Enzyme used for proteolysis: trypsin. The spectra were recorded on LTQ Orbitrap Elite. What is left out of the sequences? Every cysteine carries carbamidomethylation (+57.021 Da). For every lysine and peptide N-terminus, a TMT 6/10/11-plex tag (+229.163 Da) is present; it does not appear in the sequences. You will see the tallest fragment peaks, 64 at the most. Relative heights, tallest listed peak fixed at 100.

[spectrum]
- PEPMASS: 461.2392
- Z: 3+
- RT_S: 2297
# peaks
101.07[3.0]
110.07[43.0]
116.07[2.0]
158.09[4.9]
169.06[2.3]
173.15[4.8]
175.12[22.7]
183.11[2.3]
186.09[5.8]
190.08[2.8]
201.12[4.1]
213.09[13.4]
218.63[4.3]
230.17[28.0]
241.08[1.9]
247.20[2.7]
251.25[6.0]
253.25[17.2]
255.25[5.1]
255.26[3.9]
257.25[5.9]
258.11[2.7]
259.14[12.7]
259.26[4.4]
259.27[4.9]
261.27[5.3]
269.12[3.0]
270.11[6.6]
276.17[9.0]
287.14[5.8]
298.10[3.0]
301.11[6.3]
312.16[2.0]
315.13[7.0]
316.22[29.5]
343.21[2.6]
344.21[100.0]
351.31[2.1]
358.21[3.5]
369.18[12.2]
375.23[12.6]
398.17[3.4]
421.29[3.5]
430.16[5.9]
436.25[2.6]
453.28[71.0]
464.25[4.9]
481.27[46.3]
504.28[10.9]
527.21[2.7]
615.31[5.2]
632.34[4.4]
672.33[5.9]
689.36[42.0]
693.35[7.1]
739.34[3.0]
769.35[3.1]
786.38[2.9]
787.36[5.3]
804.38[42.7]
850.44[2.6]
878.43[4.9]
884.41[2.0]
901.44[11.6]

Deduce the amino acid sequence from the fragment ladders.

The precursor is at m/z 461.2392, its charge is 3+, and its neutral mass is 1380.696 Da.

y series, read from the C-terminus, starting from water plus a proton (19.018):
y1 175.12: +156.10 = R
y2 276.17: +101.05 = T
y3 375.23: +99.06 = V
y4 504.28: +129.05 = E
y5 632.34: +128.06 = Q
y6 689.36: +57.02 = G
y7 804.38: +115.02 = D
y8 901.44: +97.06 = P
The whole peptide (MH+) lies 480.26 above the last y ion, matching tentatively H + N, after taking off the terminal +229.16, order unknown

Reading the b ions from the N-terminus, with a proton (1.007) as the start:
b1 344.21: +343.20 = N with the terminal +229.16
b2 481.27: +137.06 = H
b4 693.35: +212.08 = tentatively D + P, order unknown
b6 878.43: +185.08 = tentatively A + N, or G + Q, order unknown

NHPDGQEVTR, calculated mass 1380.695 Da, is the peptide that was matched.

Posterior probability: 0.99
Fragment annotation:
m/z 101.07: imm Q
m/z 110.07: imm H
m/z 158.09: y1-NH3
m/z 175.12: y1
m/z 183.11: int(VT-H2O)
m/z 186.09: int(GQ)
m/z 201.12: int(VT)
m/z 213.09: int(PD)
m/z 230.17: intact tag
m/z 258.11: int(QE)
m/z 259.14: y2-NH3
m/z 270.11: int(PDG)
m/z 276.17: y2
m/z 301.11: int(DGQ)
m/z 315.13: int(GQE)
m/z 316.22: a1
m/z 344.21: b1
m/z 358.21: y3-NH3
m/z 375.23: y3
m/z 398.17: int(PDGQ)
m/z 430.16: int(DGQE)
m/z 453.28: a2
m/z 464.25: b2-NH3
m/z 481.27: b2
m/z 504.28: y4
m/z 527.21: int(PDGQE)
m/z 615.31: y5-NH3
m/z 632.34: y5
m/z 672.33: y6-NH3
m/z 689.36: y6
m/z 693.35: b4
m/z 786.38: y7-H2O
m/z 787.36: y7-NH3
m/z 804.38: y7
m/z 850.44: a6
m/z 878.43: b6
m/z 884.41: y8-NH3
m/z 901.44: y8